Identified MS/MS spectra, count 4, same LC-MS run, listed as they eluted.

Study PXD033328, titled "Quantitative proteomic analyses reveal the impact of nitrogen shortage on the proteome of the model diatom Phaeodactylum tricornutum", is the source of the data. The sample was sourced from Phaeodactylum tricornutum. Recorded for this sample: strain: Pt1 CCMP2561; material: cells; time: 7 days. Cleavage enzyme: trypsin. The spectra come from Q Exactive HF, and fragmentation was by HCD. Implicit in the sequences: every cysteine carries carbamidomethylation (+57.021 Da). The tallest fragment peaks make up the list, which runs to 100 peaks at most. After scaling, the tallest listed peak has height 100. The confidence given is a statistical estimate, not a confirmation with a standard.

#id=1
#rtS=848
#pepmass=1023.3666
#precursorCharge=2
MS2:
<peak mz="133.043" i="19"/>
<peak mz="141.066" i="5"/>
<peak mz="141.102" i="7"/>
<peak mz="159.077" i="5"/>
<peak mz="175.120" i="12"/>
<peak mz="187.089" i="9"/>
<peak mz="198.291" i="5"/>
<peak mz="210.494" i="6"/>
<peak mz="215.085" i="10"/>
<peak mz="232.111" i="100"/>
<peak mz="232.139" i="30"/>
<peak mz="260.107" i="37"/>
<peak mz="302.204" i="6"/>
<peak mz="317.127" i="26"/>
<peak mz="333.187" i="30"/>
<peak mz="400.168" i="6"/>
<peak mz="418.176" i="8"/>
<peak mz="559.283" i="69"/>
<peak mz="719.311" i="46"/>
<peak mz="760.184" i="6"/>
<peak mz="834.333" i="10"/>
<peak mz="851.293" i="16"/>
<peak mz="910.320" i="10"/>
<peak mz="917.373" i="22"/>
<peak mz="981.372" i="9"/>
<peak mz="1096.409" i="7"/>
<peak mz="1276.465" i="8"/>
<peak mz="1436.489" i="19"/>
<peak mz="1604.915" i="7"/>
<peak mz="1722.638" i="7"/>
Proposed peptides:
- CVGTQCDEDM(+15.99)DCPETGR (99%)
Theoretical neutral mass: 2044.7231 Da
Order taken from the database: C1-V2, Q5-E8, P13-E14
Annotation:
- 175.120: y(1) +R
- 232.139: y(2) +G
- 333.187: y(3) +T
- 559.283: y(5) +PE
- 719.311: y(6) +C
- 834.333: y(7) +D
- 981.372: y(8) +M(+15.99)
- 1096.409: y(9) +D
- 260.107: b(2) +CV
- 317.127: b(3) +G
- 418.176: b(4) +T
- 917.373: y(8)-CH4SO
- 1276.465: y(11)-CH4SO
- 1722.638: y(15)-CH4SO
- 400.168: b(4)-H2O
- 133.043: a(1)
- 232.111: a(2)
- 141.066: internal GT-H2O
- 159.077: internal GT

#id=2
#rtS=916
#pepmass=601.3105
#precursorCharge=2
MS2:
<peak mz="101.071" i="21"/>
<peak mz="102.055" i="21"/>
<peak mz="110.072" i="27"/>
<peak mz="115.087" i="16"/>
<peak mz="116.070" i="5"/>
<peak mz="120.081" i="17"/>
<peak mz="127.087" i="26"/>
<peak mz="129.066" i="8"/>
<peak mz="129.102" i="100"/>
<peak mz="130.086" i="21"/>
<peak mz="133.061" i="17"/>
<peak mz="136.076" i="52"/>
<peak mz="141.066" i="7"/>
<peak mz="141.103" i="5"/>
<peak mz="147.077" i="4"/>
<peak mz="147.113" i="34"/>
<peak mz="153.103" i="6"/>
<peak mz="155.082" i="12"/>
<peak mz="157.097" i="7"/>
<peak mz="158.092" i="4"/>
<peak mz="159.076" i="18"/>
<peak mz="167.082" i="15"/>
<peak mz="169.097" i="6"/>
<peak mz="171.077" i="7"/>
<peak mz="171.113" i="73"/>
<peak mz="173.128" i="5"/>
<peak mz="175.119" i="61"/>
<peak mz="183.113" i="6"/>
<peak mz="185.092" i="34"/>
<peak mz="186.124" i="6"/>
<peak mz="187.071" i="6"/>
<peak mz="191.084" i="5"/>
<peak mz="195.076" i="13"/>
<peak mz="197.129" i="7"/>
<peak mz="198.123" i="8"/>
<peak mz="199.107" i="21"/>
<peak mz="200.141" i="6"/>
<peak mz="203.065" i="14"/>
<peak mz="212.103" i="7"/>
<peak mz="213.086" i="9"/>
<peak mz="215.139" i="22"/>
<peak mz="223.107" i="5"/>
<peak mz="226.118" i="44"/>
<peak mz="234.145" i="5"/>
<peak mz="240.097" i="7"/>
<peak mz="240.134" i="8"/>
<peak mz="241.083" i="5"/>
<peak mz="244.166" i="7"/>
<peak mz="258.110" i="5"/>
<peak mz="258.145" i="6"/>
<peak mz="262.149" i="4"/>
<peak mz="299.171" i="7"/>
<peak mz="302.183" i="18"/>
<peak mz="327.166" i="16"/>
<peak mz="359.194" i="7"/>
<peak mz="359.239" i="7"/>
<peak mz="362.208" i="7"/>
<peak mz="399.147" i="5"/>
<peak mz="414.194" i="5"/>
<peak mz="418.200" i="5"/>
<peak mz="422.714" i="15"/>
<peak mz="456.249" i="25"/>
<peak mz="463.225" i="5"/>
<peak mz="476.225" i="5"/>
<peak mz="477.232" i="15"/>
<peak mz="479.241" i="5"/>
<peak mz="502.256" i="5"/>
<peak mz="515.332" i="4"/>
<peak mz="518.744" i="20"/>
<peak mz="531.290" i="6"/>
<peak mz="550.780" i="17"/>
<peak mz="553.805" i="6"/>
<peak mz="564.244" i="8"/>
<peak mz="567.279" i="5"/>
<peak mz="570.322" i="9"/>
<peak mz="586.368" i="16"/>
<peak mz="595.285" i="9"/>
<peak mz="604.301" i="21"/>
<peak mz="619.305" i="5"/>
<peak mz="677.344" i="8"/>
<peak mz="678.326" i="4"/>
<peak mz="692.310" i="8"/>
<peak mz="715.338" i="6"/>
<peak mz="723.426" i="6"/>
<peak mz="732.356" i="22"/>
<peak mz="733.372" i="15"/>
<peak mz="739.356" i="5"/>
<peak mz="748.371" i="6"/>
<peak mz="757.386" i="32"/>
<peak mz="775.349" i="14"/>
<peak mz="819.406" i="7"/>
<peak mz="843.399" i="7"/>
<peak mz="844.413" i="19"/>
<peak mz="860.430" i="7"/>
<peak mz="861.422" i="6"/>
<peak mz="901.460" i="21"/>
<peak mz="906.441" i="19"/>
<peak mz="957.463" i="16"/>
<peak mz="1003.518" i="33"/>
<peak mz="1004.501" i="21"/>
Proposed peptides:
- TPPSAASIDSQK (90%)
Theoretical neutral mass: 1200.5986 Da
Order taken from the database: S7-I8, S10-Q11
Annotation:
- 147.113: y(1) +K
- 362.208: y(3) +SQ
- 477.232: y(4) +D
- 677.344: y(6) +SI
- 748.371: y(7) +A
- 819.406: y(8) +A
- 906.441: y(9) +S
- 1003.518: y(10) +P
- 502.256: y(10)^2
- 550.780: y(11)^2 +P
- 199.107: b(2) +TP
- 129.102: y(1)-H2O
- 130.086: y(1)-NH3
- 258.145: y(2)-NH3
- 171.113: a(2)
- 101.071: imm(Q)

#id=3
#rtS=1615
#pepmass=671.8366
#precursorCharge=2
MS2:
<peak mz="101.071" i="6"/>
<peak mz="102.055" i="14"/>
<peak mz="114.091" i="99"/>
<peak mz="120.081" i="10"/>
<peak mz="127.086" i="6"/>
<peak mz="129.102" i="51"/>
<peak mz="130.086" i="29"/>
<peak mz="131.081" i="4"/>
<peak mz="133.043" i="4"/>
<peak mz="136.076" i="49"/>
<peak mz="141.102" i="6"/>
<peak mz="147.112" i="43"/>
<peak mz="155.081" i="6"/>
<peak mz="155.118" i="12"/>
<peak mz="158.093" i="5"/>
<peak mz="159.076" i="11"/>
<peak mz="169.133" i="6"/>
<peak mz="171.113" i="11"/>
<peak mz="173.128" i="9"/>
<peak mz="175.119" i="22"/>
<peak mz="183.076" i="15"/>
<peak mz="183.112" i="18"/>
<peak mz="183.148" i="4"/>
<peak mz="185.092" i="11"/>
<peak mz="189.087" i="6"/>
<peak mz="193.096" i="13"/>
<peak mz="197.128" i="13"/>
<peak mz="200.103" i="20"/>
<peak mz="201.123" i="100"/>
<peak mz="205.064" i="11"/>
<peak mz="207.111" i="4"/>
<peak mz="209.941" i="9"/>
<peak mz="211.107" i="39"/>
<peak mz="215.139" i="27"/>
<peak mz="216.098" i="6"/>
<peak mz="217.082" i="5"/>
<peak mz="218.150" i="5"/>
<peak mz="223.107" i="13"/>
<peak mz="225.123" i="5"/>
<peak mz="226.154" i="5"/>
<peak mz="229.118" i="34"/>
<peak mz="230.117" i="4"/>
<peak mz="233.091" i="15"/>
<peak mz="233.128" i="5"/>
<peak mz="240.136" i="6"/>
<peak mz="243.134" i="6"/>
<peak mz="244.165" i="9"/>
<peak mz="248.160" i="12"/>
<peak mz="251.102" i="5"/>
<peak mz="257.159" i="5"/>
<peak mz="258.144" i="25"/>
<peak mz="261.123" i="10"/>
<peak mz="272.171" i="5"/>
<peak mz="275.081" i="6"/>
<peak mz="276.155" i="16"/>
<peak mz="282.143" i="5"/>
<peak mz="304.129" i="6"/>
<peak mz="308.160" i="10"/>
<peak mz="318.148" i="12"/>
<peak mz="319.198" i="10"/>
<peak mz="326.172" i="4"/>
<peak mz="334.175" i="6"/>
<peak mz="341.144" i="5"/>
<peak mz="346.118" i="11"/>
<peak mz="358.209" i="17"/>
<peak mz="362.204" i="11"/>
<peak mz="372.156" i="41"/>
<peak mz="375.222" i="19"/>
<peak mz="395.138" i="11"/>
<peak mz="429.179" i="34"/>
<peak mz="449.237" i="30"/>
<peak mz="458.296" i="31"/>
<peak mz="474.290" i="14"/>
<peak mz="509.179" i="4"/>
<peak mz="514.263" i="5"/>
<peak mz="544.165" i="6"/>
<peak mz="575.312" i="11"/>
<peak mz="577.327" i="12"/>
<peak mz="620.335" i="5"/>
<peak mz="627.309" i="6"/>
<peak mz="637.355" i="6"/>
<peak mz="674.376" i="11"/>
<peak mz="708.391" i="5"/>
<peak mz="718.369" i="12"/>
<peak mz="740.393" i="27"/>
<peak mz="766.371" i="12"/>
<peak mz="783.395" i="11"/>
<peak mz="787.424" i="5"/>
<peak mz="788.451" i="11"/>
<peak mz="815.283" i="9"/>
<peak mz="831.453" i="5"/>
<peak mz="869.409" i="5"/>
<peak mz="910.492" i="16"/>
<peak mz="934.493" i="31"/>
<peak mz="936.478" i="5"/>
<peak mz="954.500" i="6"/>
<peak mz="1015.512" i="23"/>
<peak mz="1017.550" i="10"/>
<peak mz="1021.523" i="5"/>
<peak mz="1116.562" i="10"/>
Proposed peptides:
- YSASPYVTTTPR (90%)
Theoretical neutral mass: 1341.6565 Da
Order taken from the database: Y1-S2, P5-Y6
Annotation:
- 175.119: y(1) +R
- 272.171: y(2) +P
- 575.312: y(5) +TTT
- 674.376: y(6) +V
- 934.493: y(8) +PY
- 1021.523: y(9) +S
- 251.102: b(2) +YS
- 869.409: b(8)
- 158.093: y(1)-NH3
- 233.091: b(2)-H2O
- 304.129: b(3)-H2O
- 223.107: a(2)
- 136.076: imm(Y)

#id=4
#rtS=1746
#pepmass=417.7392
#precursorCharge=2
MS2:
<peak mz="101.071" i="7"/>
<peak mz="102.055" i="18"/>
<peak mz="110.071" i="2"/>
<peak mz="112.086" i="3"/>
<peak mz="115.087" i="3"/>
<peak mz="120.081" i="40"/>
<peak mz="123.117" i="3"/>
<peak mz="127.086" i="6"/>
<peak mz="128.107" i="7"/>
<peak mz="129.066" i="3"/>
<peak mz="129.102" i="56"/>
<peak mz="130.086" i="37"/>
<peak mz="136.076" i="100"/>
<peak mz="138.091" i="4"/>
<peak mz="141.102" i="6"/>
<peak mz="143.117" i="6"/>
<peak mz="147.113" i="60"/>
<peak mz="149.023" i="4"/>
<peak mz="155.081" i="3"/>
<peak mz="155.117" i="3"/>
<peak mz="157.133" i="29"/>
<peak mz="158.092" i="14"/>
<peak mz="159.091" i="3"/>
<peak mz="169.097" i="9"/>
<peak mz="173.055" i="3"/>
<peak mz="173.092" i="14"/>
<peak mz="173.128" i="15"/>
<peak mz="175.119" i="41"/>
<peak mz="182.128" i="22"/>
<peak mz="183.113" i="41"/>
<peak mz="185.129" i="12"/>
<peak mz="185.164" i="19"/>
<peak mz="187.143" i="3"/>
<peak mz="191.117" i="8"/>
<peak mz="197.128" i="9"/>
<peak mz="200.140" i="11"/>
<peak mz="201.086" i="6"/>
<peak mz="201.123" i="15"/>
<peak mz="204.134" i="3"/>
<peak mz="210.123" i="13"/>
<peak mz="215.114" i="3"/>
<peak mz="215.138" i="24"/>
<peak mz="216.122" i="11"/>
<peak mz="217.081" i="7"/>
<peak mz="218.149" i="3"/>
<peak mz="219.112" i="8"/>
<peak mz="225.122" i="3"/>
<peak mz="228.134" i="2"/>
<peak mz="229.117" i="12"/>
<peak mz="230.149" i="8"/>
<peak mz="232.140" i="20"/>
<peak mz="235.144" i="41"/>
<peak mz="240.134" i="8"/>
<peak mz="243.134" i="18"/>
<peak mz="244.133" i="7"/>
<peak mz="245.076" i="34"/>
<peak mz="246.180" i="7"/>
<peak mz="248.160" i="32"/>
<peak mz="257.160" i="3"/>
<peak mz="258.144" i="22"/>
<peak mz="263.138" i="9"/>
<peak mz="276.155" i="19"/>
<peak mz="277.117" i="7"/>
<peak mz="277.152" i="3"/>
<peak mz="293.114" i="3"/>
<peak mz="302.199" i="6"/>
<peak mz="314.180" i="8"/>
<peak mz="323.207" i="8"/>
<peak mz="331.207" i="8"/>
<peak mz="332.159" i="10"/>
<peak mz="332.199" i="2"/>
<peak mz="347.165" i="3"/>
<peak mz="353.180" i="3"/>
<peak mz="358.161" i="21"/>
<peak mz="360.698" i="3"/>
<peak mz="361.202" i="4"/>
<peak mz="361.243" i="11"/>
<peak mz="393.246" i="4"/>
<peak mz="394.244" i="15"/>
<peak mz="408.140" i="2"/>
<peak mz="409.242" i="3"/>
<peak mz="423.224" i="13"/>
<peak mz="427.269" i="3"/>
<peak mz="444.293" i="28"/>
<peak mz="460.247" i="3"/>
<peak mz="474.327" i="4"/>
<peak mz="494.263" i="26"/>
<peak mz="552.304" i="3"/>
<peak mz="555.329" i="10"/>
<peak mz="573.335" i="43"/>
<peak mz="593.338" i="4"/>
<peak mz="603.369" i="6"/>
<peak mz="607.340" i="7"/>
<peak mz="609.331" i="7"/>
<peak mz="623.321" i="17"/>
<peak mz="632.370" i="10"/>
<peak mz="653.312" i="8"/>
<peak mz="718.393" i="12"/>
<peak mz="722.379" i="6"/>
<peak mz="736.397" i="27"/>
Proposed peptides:
- QVIAFEK (95%)
Theoretical neutral mass: 833.4647 Da
Order taken from the database: Q1-V2
Annotation:
- 147.113: y(1) +K
- 276.155: y(2) +E
- 423.224: y(3) +F
- 494.263: y(4) +A
- 607.340: y(5) +I
- 228.134: b(2) +QV
- 129.102: y(1)-H2O
- 130.086: y(1)-NH3
- 258.144: y(2)-H2O
- 210.123: b(2)-H2O
- 323.207: b(3)-H2O
- 394.244: b(4)-H2O
- 101.071: a(1)
- 200.140: a(2)
- 332.199: internal IAF
- 102.055: imm(E)
- 120.081: imm(F)